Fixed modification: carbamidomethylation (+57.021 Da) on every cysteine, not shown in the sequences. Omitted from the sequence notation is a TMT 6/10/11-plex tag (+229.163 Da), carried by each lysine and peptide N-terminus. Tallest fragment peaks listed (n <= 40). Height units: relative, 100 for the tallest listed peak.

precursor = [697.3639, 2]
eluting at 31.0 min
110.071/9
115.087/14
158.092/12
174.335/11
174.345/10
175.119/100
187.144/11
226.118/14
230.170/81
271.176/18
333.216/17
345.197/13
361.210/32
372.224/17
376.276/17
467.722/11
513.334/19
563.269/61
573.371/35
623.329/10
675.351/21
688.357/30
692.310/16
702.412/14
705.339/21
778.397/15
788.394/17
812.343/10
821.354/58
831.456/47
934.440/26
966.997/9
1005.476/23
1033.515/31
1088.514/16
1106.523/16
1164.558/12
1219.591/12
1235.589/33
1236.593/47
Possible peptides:
1. MSDEELATLR (confidence 99%)
Chemical formula: C55[13C]4H101N14[15N]O21S
Error: +0.8 ppm
Matched intensity: 66%
Protein match: Alkylhydroperoxidase family enzyme, contains CxxC motif (DQK91_15660, A0A6P1ZDI2)
Protein positions: 93-102
Protein's organism: Oceanidesulfovibrio marinus
Observed mass: 1392.713 Da
Stretches of unproven order: S2-D3
Peak assignments:
110.071/9 [?]
115.087/14 [?]
158.092/12 [y1-17]
174.335/11 [?]
174.345/10 [?]
175.119/100 [y1]
187.144/11 [?]
226.118/14 [?]
230.170/81 [tag ion]
271.176/18 [y2-17]
333.216/17 [a1]
345.197/13 [?]
361.210/32 [b1]
372.224/17 [y3-17]
376.276/17 [?]
467.722/11 [?]
513.334/19 [?]
563.269/61 [b3]
573.371/35 [y5]
623.329/10 [?]
675.351/21 [?]
688.357/30 [prec-18^2+]
692.310/16 [b4]
702.412/14 [y6]
705.339/21 [?]
778.397/15 [?]
788.394/17 [?]
812.343/10 [?]
821.354/58 [b5]
831.456/47 [y7]
934.440/26 [b6]
966.997/9 [?]
1005.476/23 [b7]
1033.515/31 [y9]
1088.514/16 [b8-18]
1106.523/16 [b8]
1164.558/12 [?]
1219.591/12 [?]
1235.589/33 [?]
1236.593/47 [?]

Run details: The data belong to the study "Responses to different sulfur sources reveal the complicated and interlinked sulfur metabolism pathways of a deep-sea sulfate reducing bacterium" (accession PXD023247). The biological material was derived from Oceanidesulfovibrio marinus. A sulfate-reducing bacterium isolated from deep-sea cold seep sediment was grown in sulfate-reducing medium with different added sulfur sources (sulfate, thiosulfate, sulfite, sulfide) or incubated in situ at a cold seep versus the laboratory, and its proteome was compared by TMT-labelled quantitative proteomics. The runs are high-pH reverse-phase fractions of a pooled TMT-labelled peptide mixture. Sample conditions: run type: fraction series; strain: CS1; material: cells. Digest: trypsin. How were the spectra acquired? On Q Exactive Plus, using HCD.